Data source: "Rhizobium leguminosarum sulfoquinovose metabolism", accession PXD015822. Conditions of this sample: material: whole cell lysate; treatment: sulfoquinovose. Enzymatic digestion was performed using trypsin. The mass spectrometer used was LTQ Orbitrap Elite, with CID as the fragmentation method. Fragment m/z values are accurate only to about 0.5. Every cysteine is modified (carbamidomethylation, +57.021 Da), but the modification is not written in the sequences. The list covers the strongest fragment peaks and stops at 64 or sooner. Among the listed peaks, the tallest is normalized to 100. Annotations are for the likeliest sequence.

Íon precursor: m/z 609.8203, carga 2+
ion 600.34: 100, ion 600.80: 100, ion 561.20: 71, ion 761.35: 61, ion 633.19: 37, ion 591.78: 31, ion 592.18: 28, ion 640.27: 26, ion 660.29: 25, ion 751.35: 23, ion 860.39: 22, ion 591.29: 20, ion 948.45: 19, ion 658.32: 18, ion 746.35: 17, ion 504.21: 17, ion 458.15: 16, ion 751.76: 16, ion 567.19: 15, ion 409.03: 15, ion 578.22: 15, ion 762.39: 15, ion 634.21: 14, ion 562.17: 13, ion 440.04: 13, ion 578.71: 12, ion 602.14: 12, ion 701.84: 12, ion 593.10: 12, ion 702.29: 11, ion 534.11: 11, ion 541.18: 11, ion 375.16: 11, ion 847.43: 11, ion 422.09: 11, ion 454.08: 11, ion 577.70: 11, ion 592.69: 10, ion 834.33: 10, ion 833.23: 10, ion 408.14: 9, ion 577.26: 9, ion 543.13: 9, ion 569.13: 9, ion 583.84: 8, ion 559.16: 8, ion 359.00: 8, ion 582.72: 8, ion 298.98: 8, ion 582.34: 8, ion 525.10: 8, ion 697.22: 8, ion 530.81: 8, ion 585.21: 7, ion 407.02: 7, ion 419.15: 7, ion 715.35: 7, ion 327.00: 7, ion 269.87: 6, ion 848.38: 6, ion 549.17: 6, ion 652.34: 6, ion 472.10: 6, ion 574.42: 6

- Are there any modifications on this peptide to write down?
  No modifications to list.

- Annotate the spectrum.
  y3 +TVR: 375.16
y4 +E: 504.21
y5 +G: 561.20
y6 +V: 660.29
y7 +T: 761.35
y8 +V: 860.39
y10^2+ +AE: 530.81
b4: 359.00
b5 +V: 458.15
b6 +T: 559.16
b7 +V: 658.32
b8 +G: 715.35
b6-H2O: 541.18
b7-H2O: 640.27
b8-H2O: 697.22
p-H2O^2+: 600.34
y5 M+1: 562.17
y7 M+1: 762.39

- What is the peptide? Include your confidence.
  GTAEVTVGETVR
Posterior probability: 0.99